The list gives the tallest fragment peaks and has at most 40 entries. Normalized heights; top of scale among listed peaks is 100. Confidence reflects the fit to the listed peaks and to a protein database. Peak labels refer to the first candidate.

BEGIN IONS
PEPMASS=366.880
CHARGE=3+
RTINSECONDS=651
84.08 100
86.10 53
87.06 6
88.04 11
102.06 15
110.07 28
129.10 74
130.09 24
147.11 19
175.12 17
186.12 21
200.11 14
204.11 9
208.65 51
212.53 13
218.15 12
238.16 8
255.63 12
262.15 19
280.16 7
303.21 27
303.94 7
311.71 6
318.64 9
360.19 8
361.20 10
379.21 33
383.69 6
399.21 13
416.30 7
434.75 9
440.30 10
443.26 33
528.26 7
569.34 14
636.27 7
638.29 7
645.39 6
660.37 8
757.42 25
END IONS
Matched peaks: {"175.12": "y1", "303.21": "y2", "416.30": "y3", "208.65": "y3 2+", "660.37": "y5", "757.42": "y6", "379.21": "y6 2+", "443.26": "y7 2+", "434.75": "y7-NH3 2+", "87.06": "a1", "186.12": "a2", "361.20": "precursor-NH3 3+", "84.08": "imm(K-NH3)", "86.10": "imm(L/I)", "88.04": "imm(D)", "102.06": "imm(E)"}
Suggested sequence: NVKPEDIKR
Probability: 99%
Chemical formula: C47H83N15O15; Theoretical neutral mass: 1097.6193 Da; Share of listed intensity explained: 56%; Bonds covered: 6 of 8; Source protein: Mitochondrial-processing peptidase subunit alpha (Pmpca, Q9DC61); Location: 470-478; Protein's organism: Mus musculus; Neutral mass: 1097.618 Da; Order not fixed by the main ion series: N1-V2, E5-D6

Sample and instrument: Source species: Mus musculus. The proteins were cleaved with trypsin. The fragmentation method was HCD, and the measurements were made on Q Exactive HF.